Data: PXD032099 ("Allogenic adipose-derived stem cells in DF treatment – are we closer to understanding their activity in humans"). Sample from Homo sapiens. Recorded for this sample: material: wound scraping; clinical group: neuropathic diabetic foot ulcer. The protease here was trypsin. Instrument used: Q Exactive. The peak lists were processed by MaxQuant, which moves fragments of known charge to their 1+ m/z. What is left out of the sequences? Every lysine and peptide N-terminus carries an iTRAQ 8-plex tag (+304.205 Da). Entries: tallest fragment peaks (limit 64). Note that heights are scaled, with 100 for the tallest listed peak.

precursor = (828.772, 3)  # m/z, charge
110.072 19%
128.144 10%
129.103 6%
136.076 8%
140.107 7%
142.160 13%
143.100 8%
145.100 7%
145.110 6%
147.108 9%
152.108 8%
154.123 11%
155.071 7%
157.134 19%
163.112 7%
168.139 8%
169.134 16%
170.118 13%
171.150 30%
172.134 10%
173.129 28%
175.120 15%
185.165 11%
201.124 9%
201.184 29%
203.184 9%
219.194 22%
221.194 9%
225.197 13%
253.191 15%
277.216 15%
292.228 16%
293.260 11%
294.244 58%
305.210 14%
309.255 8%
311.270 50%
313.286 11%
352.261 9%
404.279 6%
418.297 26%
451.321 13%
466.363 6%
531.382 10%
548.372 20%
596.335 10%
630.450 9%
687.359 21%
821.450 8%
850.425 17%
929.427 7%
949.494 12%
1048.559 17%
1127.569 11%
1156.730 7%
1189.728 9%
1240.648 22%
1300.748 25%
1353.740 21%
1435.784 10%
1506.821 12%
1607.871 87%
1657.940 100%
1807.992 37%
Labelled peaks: 110.07 imm. H, 305.21 whole tag, 451.32 y1, 548.37 y2, 596.34 b3, 821.45 b5
Potential peptides:
  SGFPQVSM(ox)FFTHTFPK selected as M+2 (35%)
  something unlisted (65%)
Neutral mass: 2483.294 Da (M+2 peak)